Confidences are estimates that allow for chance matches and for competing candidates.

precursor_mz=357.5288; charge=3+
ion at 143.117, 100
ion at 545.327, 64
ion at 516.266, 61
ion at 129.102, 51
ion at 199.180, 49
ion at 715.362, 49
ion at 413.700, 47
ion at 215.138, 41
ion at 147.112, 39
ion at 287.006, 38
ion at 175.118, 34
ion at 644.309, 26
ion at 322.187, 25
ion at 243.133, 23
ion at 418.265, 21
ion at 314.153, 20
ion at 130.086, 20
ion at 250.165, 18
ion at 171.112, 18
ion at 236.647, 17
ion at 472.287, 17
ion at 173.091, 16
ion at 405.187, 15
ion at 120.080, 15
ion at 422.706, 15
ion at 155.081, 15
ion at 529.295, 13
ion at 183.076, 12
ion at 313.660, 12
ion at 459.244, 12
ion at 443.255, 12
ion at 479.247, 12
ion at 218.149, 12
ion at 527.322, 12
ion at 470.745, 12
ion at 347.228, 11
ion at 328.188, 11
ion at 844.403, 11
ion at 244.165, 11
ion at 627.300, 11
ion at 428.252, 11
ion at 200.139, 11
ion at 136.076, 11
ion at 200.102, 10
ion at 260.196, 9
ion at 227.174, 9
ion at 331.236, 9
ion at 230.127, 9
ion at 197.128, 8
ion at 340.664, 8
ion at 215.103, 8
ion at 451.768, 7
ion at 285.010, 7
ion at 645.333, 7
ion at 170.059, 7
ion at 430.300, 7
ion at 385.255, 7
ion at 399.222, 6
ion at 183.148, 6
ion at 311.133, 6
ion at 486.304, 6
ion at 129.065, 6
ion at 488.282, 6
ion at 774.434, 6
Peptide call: LLEAQGHFR - 0.99
Modifications: none
Elemental formula: C48H75N15O13
Bond coverage: 7 of 8
Observed mass: 1069.565 Da
Order not fixed by the main ion series: A4-Q5
Identified fragments:
- 120.080: Imm-F
- 175.118: y(1)
- 199.180: a(2)
- 227.174: b(2)
- 230.127: y(3) 2+
- 314.153: y(5)-NH3 2+
- 322.187: y(2)
- 413.700: y(7)-H2O 2+
- 422.706: y(7) 2+
- 459.244: y(3)
- 479.247: y(8) 2+
- 516.266: y(4)
- 627.300: y(5)-NH3
- 715.362: y(6)
- 844.403: y(7)

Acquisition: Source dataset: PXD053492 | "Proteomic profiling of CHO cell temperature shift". The sample was prepared from Cricetulus griseus. Recorded for this sample: strain: CHO-K1 (monoclonal antibody producing); material: cells; medium: SFM-II; treatment: temperature shift to 31 °C. The proteins were cleaved with trypsin. Precursors were fragmented using HCD; instrument: Orbitrap Eclipse.